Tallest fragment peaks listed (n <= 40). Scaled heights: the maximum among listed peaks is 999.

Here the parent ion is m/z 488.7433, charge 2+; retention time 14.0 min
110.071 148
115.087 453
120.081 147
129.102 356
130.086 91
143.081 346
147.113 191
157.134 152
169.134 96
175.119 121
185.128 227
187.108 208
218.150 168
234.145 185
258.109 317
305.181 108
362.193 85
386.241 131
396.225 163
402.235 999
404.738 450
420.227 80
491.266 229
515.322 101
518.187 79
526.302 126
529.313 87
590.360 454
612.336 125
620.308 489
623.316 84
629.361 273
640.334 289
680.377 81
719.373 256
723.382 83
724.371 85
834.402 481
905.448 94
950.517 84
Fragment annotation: 147.11 y(1) +K, 218.15 y(2) +A, 420.23 y(4) +CV, 491.27 y(5) +A, 620.31 y(6) +E, 719.37 y(7) +V, 834.40 y(8) +D, 905.45 y(9) +A, 143.08 b(2) +AA, 258.11 b(3) +D, 129.10 y(1)-H2O, 130.09 y(1)-NH3, 115.09 a(2)
Call: AADVEACVAK
Confidence in the match: 99%
Chemical formula: C40H69N11O15S
Calculated mass: 975.4695 Da
Share of listed intensity explained: 41%
Bond coverage: 8 of 9
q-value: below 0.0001
From protein: UDP-N-acetylmuramoylalanine--D-glutamate ligase (murD, B2UPV8)
Protein positions: 383-392
Taxon: Akkermansia muciniphila
Observed mass: 975.472 Da

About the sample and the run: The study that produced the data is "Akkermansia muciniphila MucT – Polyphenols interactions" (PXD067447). Sample: Akkermansia muciniphila ATCC BAA-835. Sample conditions: strain: MucT (ATCC BAA-835); material: cells; medium: basal medium; treatment: vehicle control; time: 12 h. The digesting enzyme was trypsin. For these measurements the instrument was Orbitrap Exploris 480 and fragmentation was done by HCD.